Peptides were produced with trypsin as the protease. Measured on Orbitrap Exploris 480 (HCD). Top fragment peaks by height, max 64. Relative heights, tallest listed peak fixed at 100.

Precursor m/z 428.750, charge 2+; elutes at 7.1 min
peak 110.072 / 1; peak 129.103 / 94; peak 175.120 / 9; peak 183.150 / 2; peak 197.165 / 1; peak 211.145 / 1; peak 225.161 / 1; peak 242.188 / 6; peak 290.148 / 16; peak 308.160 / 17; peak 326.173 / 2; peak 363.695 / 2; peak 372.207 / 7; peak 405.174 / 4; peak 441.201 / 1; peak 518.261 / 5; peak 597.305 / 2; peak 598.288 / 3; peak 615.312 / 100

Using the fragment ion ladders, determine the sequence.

The precursor sits at m/z 428.750 with charge 2+, so the neutral mass is 855.485 Da.

Start at 19.018 (water plus a proton) and follow the y series from the C-terminus:
y1 175.120: +156.102 = R
y2 290.148: +115.028 = D
y3 405.174: +115.026 = D
y4 518.261: +113.087 = L/I
y5 615.312: +97.051 = P
The last y ion falls 241.18 short of MH+, which corresponds to maybe K + L/I; order not shown

Partial sequence: [241.18]PLDDR. Each L may be isoleucine.

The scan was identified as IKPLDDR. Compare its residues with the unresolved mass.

- IK: calculated 241.179, observed 241.18
Calculated mass 855.481 Da; observed 855.485 Da.

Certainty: 99%
Fragment matches:
| m/z | ion |
|---|---|
| 175.120 | y1 |
| 183.150 | internal PL-CO |
| 211.145 | internal PL |
| 225.161 | b2-NH3 |
| 242.188 | b2 |
| 290.148 | y2 |
| 308.160 | y5(2+) |
| 326.173 | internal PLD |
| 363.695 | y6-NH3(2+) |
| 372.207 | y6(2+) |
| 405.174 | y3 |
| 441.201 | internal PLDD |
| 518.261 | y4 |
| 597.305 | y5-H2O |
| 598.288 | y5-NH3 |
| 615.312 | y5 |